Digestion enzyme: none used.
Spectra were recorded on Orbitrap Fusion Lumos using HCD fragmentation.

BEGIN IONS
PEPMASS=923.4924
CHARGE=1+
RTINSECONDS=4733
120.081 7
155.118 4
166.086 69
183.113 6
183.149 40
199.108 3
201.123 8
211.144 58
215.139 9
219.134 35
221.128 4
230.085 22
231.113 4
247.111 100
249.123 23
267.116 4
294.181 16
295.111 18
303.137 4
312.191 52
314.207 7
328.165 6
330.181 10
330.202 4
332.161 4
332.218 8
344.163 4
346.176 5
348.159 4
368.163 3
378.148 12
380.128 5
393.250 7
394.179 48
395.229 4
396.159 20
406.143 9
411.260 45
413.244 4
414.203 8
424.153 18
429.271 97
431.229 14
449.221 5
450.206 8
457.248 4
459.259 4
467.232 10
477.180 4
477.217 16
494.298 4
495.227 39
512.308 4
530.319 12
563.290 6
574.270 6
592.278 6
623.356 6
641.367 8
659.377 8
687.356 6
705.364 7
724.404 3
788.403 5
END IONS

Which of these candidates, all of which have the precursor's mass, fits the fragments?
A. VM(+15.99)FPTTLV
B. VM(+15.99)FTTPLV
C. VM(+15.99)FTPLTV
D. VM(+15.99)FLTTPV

Answer: C
The matched b and y ions number 5 for A, 5 for B, 9 for C and 4 for D.

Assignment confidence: 0.99
Peaks accounted for:
219.134	y2
332.218	y3
429.271	y4
530.319	y5
247.111	b2
394.179	b3
495.227	b4
592.278	b5
705.364	b6
201.123	y2-18
314.207	y3-18
411.260	y4-18
512.308	y5-18
659.377	y6-18
183.113	b2-64
330.181	b3-64
431.229	b4-64
477.217	b4-18
574.270	b5-18
641.367	b6-64
687.356	b6-18
788.403	b7-18
467.232	a4
183.149	internal PL-28
199.108	internal TP
211.144	internal PL
215.139	internal LT
221.128	internal FT-28
231.113	internal FT-18
249.123	internal FT
267.116	internal M(+15.99)F-28
294.181	internal TPL-18
295.111	internal M(+15.99)F
312.191	internal TPL
328.165	internal FTP-18
346.176	internal FTP
378.148	internal M(+15.99)FT-18
396.159	internal M(+15.99)FT
459.259	internal FTPL
120.081	F immonium